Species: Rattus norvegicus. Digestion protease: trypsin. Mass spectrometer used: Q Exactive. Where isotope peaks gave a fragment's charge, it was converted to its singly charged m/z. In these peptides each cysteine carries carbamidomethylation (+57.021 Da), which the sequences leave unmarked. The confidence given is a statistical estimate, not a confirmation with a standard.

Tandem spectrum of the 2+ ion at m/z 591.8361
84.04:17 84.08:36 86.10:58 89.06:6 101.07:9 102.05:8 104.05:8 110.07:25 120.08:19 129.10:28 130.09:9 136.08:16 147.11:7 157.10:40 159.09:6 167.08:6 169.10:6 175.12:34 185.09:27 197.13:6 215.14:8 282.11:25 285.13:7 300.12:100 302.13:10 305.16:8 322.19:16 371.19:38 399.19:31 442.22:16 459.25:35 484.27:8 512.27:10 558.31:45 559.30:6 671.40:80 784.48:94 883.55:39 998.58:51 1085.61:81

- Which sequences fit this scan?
  PSDVLLVHFR, confident, 99%

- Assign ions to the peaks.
  L/I immonium 86.10
H immonium 110.07
F immonium 120.08
a2 157.10
b2-H2O 167.08
y1 175.12
b2 185.09
b3-H2O 282.11
internal-HF 285.13
b3 300.12
internal-SDV 302.13
y2-NH3 305.16
y2 322.19
a4 371.19
b4 399.19
y3-NH3 442.22
y3 459.25
a5 484.27
b5 512.27
y4 558.31
y5 671.40
y6 784.48
y7 883.55
y8 998.58
y9 1085.61

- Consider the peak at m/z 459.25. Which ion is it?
  The annotation at m/z 459.25 is y3, which stands for the last 3 residues (HFR), charge 1+.